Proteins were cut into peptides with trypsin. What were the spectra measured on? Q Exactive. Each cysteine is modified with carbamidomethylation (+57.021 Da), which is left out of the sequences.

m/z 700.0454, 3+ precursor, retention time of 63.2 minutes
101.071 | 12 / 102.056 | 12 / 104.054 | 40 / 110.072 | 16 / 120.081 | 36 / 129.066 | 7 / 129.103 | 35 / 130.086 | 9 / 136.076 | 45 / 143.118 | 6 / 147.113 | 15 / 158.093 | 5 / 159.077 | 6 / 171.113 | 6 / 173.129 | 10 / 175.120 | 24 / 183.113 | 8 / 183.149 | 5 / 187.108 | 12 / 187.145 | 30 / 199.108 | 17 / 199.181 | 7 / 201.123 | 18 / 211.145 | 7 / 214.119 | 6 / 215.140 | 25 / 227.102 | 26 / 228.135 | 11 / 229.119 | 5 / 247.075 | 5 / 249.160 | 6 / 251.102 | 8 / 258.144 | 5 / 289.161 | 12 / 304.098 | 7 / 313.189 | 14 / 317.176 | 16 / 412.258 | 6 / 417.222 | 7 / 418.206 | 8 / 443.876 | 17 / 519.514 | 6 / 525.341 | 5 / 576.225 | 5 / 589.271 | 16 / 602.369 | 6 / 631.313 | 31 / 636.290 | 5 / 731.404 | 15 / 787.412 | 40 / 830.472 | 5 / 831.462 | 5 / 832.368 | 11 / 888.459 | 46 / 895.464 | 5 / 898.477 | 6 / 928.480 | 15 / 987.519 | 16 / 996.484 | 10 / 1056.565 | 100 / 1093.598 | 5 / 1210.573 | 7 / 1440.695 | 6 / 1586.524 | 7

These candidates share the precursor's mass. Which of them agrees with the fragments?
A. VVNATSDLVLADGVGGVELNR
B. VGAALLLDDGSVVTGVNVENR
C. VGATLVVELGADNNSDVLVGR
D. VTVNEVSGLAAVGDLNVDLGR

The answer is B, VGAALLLDDGSVVTGVNVENR. Compare the matched b and y ions: 3 for A, 10 for B, 2 for C and 2 for D.

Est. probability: 99%
Ions assigned:
102.056  E immonium
129.103  a2
158.093  y1-NH3
175.120  y1
228.135  b3
258.144  internal-VTG
289.161  y2
313.189  internal-VNV
412.258  b5
418.206  y3
525.341  b6
631.313  y5
787.412  y7
888.459  y8
987.519  y9
1093.598  b12-H2O